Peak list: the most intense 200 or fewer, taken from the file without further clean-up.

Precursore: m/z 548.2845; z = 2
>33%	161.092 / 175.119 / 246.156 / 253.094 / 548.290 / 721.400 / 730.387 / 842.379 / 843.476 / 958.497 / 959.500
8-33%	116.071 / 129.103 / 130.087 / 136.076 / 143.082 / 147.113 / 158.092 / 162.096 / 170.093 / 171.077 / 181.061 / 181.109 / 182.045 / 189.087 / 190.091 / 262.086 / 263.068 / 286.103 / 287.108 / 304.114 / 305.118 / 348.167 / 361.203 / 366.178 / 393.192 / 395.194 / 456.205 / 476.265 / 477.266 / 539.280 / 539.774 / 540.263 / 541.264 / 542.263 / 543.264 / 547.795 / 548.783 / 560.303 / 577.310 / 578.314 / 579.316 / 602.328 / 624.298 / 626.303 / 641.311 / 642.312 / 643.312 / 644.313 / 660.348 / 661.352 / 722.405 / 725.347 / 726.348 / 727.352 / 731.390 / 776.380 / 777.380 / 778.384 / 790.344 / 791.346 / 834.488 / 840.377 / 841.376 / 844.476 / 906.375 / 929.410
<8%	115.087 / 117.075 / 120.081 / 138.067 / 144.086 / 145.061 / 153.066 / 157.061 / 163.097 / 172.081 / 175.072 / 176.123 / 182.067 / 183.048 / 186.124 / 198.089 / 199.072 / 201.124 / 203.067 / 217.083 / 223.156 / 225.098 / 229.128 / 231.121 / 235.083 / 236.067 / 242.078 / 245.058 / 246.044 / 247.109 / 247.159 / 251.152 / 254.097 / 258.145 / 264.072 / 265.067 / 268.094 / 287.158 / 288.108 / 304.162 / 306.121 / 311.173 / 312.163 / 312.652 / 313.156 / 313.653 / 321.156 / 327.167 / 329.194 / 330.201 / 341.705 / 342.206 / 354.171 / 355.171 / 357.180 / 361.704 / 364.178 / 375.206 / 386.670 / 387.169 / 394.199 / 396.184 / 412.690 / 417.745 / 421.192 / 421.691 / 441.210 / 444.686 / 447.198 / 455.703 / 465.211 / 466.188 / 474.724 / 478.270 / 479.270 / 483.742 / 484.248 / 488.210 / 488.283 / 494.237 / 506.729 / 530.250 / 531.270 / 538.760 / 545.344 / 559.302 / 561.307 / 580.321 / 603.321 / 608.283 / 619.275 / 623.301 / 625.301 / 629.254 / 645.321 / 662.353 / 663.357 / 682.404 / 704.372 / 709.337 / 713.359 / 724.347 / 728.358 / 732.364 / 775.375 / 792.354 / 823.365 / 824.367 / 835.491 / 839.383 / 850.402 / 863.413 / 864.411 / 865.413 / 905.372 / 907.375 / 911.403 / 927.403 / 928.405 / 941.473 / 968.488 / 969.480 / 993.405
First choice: HDIQNIEAR
Confidence in the match: strong, 90%
Other possibilities: none
Chemical formula: C45H74N16O16; Calculated monoisotopic mass: 1094.5469 Da; Matched intensity: 25%; Source protein: Uncharacterized protein (A0A8R2AQ27); Protein's organism: Bombyx mori; Measured neutral mass: 1094.554 Da; Stretches of unproven order: I6-E7
Peak identities: y1 at 175.12, y2 at 246.16, y4 at 488.28, y5 at 602.33, y6 at 730.39, y7 at 843.48, y8 at 958.50, b2 at 253.09, b3 at 366.18, b4 at 494.24, b5 at 608.28, b7 at 850.40, y1-NH3 at 158.09, y2-NH3 at 229.13, y6-NH3 at 713.36, y6-NH3++ at 357.18, y8-NH3 at 941.47, b2-H2O at 235.08, b3-H2O at 348.17, a2 at 225.10, precursor-H2O++ at 539.28, precursor-NH3++ at 539.77, y1 13C at 176.12, y2 13C at 247.16, b2 13C at 254.10, y6 13C at 731.39, y7 13C at 844.48, y8 13C at 959.50

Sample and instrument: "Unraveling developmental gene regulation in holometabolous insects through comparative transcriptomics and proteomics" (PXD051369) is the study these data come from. Sample species: Bombyx mori. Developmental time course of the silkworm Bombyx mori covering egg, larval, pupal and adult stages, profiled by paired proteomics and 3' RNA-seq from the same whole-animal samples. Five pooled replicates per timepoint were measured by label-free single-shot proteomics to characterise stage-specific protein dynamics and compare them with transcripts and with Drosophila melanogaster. Sample conditions: material: whole animal; time: pupa, day 3 post-pupation; stage: pupa. Proteolysis: trypsin. Setup: Orbitrap Exploris 480, HCD.